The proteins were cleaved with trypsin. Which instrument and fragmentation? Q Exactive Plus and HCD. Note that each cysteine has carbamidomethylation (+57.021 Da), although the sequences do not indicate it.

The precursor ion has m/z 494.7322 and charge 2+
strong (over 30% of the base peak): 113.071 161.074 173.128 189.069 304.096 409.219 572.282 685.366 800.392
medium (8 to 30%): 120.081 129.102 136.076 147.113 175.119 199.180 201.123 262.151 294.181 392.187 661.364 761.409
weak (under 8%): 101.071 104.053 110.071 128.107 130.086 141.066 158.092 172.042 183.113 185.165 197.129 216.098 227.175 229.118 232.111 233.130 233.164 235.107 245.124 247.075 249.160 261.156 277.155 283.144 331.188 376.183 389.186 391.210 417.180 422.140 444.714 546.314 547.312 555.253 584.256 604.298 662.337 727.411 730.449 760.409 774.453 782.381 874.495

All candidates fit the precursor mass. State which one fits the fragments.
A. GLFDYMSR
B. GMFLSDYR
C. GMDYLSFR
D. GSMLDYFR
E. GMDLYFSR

E, which is GMDLYFSR. The matched b and y ions number 2 for A, 3 for B, 6 for C, 2 for D and 9 for E.

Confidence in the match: almost certain
Fragment assignments:
104.053,M immonium
120.081,F immonium
136.076,Y immonium
158.092,y_1-NH3
161.074,a_2
175.119,y_1
189.069,b_2
201.123,internal DL-CO
229.118,internal DL
235.107,internal FS
245.124,y_2-NH3
247.075,internal MD
249.160,internal LY-CO
262.151,y_2
277.155,internal LY
304.096,b_3
389.186,a_4
391.210,y_3-H2O
409.219,y_3
417.180,b_4
555.253,y_4-NH3
572.282,y_4
685.366,y_5
782.381,y_6-H2O
800.392,y_6